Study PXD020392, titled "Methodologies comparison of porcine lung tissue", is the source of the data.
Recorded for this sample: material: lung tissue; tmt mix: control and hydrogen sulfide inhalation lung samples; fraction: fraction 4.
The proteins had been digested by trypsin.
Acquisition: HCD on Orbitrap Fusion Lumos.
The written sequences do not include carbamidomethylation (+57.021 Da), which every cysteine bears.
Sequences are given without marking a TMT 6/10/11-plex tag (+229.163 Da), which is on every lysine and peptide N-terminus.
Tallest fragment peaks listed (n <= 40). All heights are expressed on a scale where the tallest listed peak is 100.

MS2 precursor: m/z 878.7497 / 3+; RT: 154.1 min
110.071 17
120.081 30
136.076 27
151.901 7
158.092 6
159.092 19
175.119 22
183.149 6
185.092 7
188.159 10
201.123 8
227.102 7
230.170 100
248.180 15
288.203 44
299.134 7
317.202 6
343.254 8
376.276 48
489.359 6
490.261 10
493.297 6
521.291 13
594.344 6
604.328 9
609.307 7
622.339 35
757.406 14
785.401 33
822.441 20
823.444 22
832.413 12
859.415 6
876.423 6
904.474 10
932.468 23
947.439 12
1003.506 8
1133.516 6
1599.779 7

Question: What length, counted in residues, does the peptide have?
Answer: Its length is 21 residues.

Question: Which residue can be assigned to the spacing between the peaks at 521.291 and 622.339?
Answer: Observed 101.048, residue mass 101.048, matched to threonine (T).

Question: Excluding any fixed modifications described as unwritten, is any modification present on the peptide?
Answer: No, nothing to report.

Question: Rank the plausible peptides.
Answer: GSFTYFAPSNEAWDNLDSDIR
Estimated confidence: 98%
Alternatives: none close

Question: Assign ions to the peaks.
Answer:
120.081	immonium F
136.076	immonium Y
158.092	y1-NH3
159.092	immonium W
175.119	y1
185.092	int. PS
230.170	tag ion
288.203	y2
299.134	int. PSN
490.261	y4
493.297	a3
521.291	b3
594.344	a4
604.328	b4-H2O
622.339	b4
757.406	a5
785.401	b5
832.413	y7
904.474	a6
932.468	b6
947.439	y8
1003.506	b7
1133.516	y9

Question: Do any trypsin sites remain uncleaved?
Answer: None present.

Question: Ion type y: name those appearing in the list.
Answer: y1, y2, y4, y7, y8 and y9.

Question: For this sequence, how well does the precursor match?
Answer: A theoretical m/z of 878.7485 puts the error at +1.4 ppm.

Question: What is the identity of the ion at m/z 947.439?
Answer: m/z 947.439 is assigned as y8, that is, the last 8 residues (DNLDSDIR), charge 1+.